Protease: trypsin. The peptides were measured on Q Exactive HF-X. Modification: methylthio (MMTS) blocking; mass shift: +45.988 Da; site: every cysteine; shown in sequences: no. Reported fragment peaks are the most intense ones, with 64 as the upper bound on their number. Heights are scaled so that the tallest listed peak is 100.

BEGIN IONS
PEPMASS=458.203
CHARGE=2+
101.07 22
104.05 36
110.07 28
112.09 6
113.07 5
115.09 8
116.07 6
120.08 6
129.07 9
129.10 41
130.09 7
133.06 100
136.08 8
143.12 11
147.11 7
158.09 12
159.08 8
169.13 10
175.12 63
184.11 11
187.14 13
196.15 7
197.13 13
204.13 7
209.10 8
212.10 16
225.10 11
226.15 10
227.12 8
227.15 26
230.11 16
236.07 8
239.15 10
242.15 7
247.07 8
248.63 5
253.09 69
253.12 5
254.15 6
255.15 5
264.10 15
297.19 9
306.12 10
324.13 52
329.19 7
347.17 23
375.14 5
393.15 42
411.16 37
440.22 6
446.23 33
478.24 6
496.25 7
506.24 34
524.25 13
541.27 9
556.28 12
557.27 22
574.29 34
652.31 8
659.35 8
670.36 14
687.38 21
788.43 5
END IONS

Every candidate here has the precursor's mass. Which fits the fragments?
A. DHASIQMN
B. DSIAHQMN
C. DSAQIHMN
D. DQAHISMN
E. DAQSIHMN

Final answer: A, DHASIQMN. The counts of b and y ions that match are 7 for A, 4 for B, 3 for C, 3 for D and 3 for E.

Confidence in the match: 0.99
Ion assignments: 133.06 -> y_1 | 264.10 -> y_2 | 253.09 -> b_2 | 324.13 -> b_3 | 411.16 -> b_4 | 524.25 -> b_5 | 652.31 -> b_6 | 247.07 -> y_2-NH3 | 306.12 -> b_3-H2O | 393.15 -> b_4-H2O | 506.24 -> b_5-H2O | 225.10 -> a_2 | 496.25 -> a_5 | 159.08 -> int AS | 209.10 -> int HA | 242.15 -> int IQ | 101.07 -> imm Q | 104.05 -> imm M | 110.07 -> imm H